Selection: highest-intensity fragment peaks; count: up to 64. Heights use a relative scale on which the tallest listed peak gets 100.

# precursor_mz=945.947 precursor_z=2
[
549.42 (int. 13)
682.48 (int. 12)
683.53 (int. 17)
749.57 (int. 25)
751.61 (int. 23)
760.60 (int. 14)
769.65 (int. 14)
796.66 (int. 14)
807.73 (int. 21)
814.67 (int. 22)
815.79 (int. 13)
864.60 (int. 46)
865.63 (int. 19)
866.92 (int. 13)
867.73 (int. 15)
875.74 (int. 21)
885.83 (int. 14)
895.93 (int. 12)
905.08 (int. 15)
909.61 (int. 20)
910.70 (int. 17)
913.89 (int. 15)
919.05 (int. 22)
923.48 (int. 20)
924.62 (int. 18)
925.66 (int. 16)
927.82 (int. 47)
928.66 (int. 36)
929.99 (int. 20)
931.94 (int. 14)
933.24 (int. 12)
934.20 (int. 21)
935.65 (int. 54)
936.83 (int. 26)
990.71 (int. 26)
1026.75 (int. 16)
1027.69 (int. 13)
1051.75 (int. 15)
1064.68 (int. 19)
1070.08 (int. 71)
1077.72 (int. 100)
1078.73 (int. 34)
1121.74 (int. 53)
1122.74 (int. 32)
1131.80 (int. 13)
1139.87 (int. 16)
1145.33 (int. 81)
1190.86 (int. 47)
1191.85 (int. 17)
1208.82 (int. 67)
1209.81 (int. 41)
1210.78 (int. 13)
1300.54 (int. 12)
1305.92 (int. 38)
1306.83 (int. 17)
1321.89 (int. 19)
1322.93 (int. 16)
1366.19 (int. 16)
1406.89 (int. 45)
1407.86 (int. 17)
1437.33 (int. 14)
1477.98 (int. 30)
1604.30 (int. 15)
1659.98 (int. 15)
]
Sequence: WGGLATDISDDQQDITR
Confidence: confident
Modified residues: none; Elemental formula: C79H123N23O31; Calculated monoisotopic mass: 1889.8755 Da; Matched intensity: 30%; Precursor neutral mass: 1889.879 Da; Order taken from the database: W1-L4, Q12-R17
Ion assignments:
- b7-H2O+, 683.53
- y6+, 760.60
- b8-H2O+, 796.66
- b8+, 814.67
- b8+ M+1, 815.79
- y7+, 875.74
- y8+, 990.71
- y9+, 1077.72
- y9+ M+1, 1078.73
- b11+, 1131.80
- y10+, 1190.86
- y10+ M+1, 1191.85
- y11+, 1305.92
- y11+ M+1, 1306.83
- y12+, 1406.89
- y12+ M+1, 1407.86
- y13+, 1477.98

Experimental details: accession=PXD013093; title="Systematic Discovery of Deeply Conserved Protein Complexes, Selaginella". Sample: Selaginella moellendorffii. Experimental condition: run type: fraction series; material: green tissue; extract: native protein extract, size exclusion chromatography; fraction: SEC fraction 20. Enzymatic digestion was performed using trypsin. Mass spectrometer used: Orbitrap Fusion Lumos. Low-resolution MS/MS; allow 0.5 m/z on fragment masses.